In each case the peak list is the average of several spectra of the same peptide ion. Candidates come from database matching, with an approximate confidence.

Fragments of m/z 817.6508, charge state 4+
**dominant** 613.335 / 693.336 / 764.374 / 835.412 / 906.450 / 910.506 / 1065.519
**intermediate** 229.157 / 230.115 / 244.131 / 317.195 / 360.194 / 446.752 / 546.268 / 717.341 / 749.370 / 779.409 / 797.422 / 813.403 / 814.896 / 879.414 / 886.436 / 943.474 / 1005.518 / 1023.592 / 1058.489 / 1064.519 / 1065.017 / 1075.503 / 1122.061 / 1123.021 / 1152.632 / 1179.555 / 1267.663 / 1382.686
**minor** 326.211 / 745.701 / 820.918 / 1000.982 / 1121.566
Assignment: RVEIDPSLLEDDKEMLEDLVAAAFNDAAR and a sodium ion in place of a proton (+21.982 Da), position not fixed by the fragments
Probability: 99%
What each peak is: y9 at 906.450; b5 at 613.335; y8 at 835.412; b8 at 910.506; y7 at 764.374; y6 at 693.336; b7 at 797.422; b7-H2O at 779.409; y10 at 1005.518; y20++ at 1123.021; y5 at 546.268; y3 at 317.195; y16++ at 879.414; b9 at 1023.592; b18+++ at 717.341; y19++ at 1058.489; y17++ at 943.474; int DK at 244.131; y21++ at 1179.555; y15++ at 814.896; y14++ at 749.370; b18++ at 1075.503; b8-H2O++ at 446.752; b11 at 1267.663; precursor-NH3++++ at 813.403; b12 at 1382.686; b10 at 1152.632; y18++ at 1000.982

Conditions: The sample was prepared from Escherichia coli. Ions fragmented via HCD.